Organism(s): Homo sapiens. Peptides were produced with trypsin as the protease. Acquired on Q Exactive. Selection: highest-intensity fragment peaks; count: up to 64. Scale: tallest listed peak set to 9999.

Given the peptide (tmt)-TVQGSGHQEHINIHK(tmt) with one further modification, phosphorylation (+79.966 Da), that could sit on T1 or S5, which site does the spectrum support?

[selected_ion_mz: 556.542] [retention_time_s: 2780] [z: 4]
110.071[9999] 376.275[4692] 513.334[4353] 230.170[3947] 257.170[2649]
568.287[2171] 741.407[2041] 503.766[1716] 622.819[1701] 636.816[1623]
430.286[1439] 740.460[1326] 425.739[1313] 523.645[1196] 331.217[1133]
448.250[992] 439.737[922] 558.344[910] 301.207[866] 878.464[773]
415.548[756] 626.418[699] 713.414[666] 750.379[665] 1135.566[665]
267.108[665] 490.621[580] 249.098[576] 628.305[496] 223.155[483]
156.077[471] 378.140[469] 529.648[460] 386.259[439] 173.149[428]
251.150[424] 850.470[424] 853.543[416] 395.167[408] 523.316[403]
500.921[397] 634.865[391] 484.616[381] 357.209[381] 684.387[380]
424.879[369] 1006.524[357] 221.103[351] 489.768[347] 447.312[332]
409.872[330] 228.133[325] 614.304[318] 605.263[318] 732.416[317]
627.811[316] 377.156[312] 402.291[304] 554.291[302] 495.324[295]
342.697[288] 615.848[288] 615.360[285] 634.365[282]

Assigned site S5: (tmt)-TVQGS(ph)GHQEHINIHK(tmt). The observation of b1 at 331.217, b2 at 430.286 and b3 at 558.344 is consistent with S5 and inconsistent with T1.

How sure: confident, 99%
Explained peaks: [(110.071, "H immonium"), (223.155, "int. HI-CO"), (228.133, "int. VQ"), (230.170, "tag ion"), (249.098, "int. EH-H2O"), (251.150, "int. HI"), (257.170, "y2++"), (267.108, "int. EH"), (331.217, "b1"), (376.275, "y1"), (377.156, "int. HQE-H2O"), (395.167, "int. HQE"), (402.291, "a2"), (430.286, "b2"), (439.737, "b7-H3PO4++"), (495.324, "y2-H2O"), (503.766, "b8-H3PO4++"), (513.334, "y2"), (558.344, "b3"), (568.287, "b9-H3PO4++"), (615.360, "b4"), (615.848, "y8-NH3++"), (626.418, "y3"), (636.816, "b10-H3PO4++"), (684.387, "b5-H3PO4"), (740.460, "y4"), (741.407, "b6-H3PO4"), (750.379, "b12-H3PO4++"), (853.543, "y5"), (878.464, "b7-H3PO4"), (1006.524, "b8-H3PO4"), (1135.566, "b9-H3PO4")]